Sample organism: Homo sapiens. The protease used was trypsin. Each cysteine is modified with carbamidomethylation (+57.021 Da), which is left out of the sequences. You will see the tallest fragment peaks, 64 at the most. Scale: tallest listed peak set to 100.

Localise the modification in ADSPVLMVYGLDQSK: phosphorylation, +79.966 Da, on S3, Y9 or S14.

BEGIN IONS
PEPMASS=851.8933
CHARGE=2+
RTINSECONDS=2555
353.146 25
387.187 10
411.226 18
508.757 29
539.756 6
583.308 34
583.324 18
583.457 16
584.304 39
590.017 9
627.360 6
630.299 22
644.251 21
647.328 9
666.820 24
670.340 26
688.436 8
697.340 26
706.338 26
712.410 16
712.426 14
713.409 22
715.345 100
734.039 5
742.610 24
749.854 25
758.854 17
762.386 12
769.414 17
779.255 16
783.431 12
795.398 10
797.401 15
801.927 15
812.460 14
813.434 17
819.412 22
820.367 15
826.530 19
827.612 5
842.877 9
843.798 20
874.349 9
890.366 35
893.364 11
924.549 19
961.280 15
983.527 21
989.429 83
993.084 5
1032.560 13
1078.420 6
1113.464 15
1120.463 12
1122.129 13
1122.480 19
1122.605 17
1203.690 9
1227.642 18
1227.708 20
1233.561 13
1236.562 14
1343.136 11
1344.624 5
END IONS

Result: site Y9, ADSPVLMVY[Phospho]GLDQSK. With the modification on Y9 there is a fit to y6 at 647.328 and b10 at 1113.464; with it on S14 there is not. Take y12++ at 715.345, y7 at 890.366 and y8 at 989.429: this evidence fits Y9 and not S3.

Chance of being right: 0.99
Marked peaks:
ion	m/z
y6	647.33
y7	890.37
y8	989.43
y9	1120.46
y10	1233.56
y11++	666.82
y12++	715.35
y13++	758.85
b6	583.31
b10	1113.46
y6-NH3	630.30
y12-H2O++	706.34
y13-H2O++	749.85
b4-H2O	353.15
b8-H2O	795.40
precursor-H2O++	842.88